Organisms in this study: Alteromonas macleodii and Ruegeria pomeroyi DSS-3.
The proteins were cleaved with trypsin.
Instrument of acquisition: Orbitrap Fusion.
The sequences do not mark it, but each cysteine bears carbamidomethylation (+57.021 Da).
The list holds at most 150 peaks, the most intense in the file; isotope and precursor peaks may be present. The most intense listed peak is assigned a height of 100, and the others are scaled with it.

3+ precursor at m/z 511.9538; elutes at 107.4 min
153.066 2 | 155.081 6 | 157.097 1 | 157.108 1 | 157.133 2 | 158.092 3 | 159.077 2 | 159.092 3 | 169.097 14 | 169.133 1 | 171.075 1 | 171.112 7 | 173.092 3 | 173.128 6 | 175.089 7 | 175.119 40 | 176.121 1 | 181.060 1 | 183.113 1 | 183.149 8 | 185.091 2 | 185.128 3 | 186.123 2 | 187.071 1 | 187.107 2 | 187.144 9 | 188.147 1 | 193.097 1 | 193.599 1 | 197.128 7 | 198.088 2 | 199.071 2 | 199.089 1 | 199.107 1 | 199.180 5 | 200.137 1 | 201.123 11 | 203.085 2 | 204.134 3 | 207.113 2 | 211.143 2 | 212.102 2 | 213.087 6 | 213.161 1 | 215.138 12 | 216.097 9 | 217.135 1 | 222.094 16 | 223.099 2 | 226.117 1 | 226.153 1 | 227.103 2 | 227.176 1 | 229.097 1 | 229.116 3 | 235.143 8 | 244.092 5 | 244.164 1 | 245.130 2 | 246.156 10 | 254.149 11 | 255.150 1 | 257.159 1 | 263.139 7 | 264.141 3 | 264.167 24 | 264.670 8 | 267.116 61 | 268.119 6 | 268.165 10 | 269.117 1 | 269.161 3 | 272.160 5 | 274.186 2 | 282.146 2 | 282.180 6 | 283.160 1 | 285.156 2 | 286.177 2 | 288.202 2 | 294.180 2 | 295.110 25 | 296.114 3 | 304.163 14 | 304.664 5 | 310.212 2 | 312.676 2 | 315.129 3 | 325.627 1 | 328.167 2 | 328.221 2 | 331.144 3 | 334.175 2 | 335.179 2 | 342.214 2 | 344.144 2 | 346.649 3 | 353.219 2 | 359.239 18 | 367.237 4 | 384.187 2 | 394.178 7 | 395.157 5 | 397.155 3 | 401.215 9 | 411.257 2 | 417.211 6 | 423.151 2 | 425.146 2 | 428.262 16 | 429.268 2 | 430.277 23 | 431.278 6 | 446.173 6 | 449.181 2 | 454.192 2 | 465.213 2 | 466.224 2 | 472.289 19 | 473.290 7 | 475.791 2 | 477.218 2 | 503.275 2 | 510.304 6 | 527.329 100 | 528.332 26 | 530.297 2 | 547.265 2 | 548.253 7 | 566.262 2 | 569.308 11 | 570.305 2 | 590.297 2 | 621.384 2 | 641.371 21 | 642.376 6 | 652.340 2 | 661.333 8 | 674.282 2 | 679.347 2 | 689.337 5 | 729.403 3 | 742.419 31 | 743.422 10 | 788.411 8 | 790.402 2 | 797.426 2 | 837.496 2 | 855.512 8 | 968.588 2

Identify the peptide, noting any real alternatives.
  MYVATLLTNPAIAR (very strong, 99%)

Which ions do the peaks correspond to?
155.081: int. AT-H2O
157.108: y1-H2O
157.133: int. AI-CO
158.092: y1-NH3
169.097: int. PA
171.112: int. VA
173.092: int. AT
175.119: y1
176.121: y1 isotope
185.128: int. AI
187.144: int. TL-CO
188.147: int. TL-CO isotope
197.128: int. TL-H2O
198.088: int. TN-H2O
199.180: int. LL-CO
212.102: int. NP
215.138: int. TL
216.097: int. TN
227.176: int. LL
235.143: int. YV-CO
246.156: y2
254.149: int. VAT-H2O
255.150: int. VAT-H2O isotope
263.139: int. YV
264.141: int. YV isotope
264.167: y5++
264.670: y5++ isotope
267.116: a2
268.119: a2 isotope
268.165: int. ATL-H2O
272.160: int. VAT
282.180: int. PAI
286.177: int. ATL
295.110: b2
296.114: b2 isotope
310.212: int. TLL-H2O
312.676: y6-NH3++
328.221: int. TLL
334.175: int. YVA
342.214: y3-NH3
353.219: int. PAIA
359.239: y3
384.187: int. TNPA
394.178: b3
429.268: int. TLLT
430.277: y4
431.278: y4 isotope
465.213: b4
475.791: y9-H2O++
510.304: y5-NH3
527.329: y5
528.332: y5 isotope
548.253: b5-H2O
566.262: b5
641.371: y6
642.376: y6 isotope
661.333: b6-H2O
679.347: b6
742.419: y7
743.422: y7 isotope
837.496: y8-H2O
968.588: y9